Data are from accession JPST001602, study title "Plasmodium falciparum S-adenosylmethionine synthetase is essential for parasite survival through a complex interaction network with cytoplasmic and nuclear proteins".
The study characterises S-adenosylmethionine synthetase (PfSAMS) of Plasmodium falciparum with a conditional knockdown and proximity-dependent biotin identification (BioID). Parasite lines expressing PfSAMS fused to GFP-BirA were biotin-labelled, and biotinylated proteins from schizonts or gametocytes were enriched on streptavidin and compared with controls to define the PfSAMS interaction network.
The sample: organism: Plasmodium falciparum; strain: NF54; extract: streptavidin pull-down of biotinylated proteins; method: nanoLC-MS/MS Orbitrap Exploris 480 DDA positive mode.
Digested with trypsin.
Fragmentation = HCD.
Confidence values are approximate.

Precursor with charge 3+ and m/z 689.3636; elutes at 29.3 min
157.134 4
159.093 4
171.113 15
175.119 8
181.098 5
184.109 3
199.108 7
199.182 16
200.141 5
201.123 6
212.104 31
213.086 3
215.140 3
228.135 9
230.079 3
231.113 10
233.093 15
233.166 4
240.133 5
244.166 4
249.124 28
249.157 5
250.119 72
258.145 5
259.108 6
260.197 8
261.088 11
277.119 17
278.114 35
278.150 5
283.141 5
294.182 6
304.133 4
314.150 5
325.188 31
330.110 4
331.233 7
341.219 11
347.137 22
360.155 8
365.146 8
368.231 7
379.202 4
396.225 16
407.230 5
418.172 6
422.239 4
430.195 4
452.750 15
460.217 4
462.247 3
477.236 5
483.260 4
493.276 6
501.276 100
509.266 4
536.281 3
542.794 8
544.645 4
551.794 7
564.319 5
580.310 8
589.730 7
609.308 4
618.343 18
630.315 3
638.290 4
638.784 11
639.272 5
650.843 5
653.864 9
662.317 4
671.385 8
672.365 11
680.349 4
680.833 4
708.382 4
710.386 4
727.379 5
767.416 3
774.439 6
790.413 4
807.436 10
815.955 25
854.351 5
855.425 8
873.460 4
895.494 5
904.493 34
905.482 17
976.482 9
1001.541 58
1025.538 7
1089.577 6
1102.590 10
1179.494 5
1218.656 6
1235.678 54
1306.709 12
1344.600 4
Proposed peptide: NYSAPNLAPLNHSQIDAIK 0.99
Mods: none
Error: +4.7 ppm
Explained intensity: 35%
Bond coverage: 10 of 18
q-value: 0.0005
Annotation:
a2 250.119
y2 260.197
b2-NH3 261.088
b2 278.114
int. APN 283.141
int. PNL 325.188
y3 331.233
b3-H2O 347.137
b3 365.146
int. APNL 396.225
b4-H2O 418.172
int. PLNH 462.247
int. PNLAP 493.276
y11++ 618.343
y12++ 653.864
y14++ 767.416
y7 774.439
y15-NH3++ 807.436
y15++ 815.955
y9 1025.538
y11-NH3 1218.656
y11 1235.678
y12 1306.709